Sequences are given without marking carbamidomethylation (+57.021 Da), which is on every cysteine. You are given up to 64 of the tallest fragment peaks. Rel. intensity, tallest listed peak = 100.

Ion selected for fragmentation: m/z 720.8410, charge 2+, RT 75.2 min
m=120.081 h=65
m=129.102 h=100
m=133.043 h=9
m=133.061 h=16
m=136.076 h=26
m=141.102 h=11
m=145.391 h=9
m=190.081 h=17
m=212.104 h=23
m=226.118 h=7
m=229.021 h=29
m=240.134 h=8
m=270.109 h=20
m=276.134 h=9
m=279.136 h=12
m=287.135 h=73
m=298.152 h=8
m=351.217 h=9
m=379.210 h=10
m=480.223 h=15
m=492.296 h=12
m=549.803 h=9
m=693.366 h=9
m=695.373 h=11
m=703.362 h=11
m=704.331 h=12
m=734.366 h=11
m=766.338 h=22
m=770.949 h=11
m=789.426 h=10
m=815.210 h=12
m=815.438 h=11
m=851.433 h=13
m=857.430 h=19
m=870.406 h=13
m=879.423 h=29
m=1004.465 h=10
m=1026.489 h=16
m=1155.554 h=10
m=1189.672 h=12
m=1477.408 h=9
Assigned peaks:
- y2 +NG, 190.081
- y3 +P, 287.135
- b6, 766.338
- b7 +I, 879.423
- b8 +F, 1026.489
- y3-NH3, 270.109
- Imm-F, 120.081
- Imm-C(cam), 133.043
Rank 1: KACCVFIFQPNG
Reliability: 90%
PTMs: only the fixed ones; Chemical formula: C64H97N17O17S2; Calculated monoisotopic mass: 1439.6690 Da; Error: -1.1 ppm; Source protein: Tripartite motif-containing protein 2 (TRIM2, Q9C040); Protein positions: 595-606; Taxon: Homo sapiens; Observed mass: 1439.667 Da

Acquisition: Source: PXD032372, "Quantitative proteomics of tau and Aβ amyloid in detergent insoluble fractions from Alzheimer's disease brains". The analysed material came from Homo sapiens. The digestion used Lys-N. Mass spectrometer: Orbitrap Eclipse. Fragmentation method: HCD.